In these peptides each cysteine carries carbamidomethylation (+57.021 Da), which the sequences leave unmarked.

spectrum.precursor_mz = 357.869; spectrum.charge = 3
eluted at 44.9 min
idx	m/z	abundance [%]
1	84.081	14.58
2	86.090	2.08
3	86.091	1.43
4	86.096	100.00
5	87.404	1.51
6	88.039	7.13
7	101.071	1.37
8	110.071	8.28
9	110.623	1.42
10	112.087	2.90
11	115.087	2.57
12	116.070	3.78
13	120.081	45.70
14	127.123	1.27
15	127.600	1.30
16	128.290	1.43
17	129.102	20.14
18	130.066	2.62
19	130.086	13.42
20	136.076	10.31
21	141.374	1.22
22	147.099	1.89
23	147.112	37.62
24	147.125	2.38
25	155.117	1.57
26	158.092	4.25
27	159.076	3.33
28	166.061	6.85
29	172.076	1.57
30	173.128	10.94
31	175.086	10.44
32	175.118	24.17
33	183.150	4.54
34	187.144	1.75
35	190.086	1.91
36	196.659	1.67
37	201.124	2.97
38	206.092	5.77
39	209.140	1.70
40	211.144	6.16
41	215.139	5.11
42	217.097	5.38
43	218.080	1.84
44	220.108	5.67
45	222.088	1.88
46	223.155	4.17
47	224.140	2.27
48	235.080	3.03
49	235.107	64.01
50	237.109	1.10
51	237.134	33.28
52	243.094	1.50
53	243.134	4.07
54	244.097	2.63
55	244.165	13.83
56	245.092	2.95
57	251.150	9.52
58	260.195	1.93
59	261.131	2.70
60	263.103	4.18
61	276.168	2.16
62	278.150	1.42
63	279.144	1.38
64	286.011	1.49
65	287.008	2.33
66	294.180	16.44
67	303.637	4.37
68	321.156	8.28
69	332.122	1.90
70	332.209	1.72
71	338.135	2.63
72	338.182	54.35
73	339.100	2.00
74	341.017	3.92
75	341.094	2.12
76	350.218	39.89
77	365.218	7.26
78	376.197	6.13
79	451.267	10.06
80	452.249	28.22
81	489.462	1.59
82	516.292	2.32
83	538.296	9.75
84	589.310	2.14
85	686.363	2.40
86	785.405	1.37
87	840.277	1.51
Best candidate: VHLPSSIYR
Probability correct: 0.99
Modifications: none; Chemical formula: C49H78N14O13; Cleavages seen: 7 of 8; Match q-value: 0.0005; Organism: Homo sapiens; Observed mass: 1070.585 Da; Order taken from the database: V1-H2
Marked peaks:
86.096  immonium L/I
110.071  immonium H
112.087  immonium R-NH3
136.076  immonium Y
158.092  y1-NH3
173.128  int(SI-CO)
175.118  y1
183.150  int(LP-CO)
201.124  int(SI)
209.140  a2
211.144  int(LP)
223.155  int(HL-CO)
224.140  b4^2
237.134  b2
251.150  int(HL)
321.156  y2-NH3
332.209  b3-H2O
338.182  y2
350.218  b3
451.267  y3
516.292  b5-H2O
538.296  y4

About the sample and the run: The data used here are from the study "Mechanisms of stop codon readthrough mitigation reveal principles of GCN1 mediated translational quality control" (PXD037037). Species listed for the study: Caenorhabditis elegans and Homo sapiens. Protein cleavage by trypsin. Instrument: Q Exactive HF; fragmentation: HCD.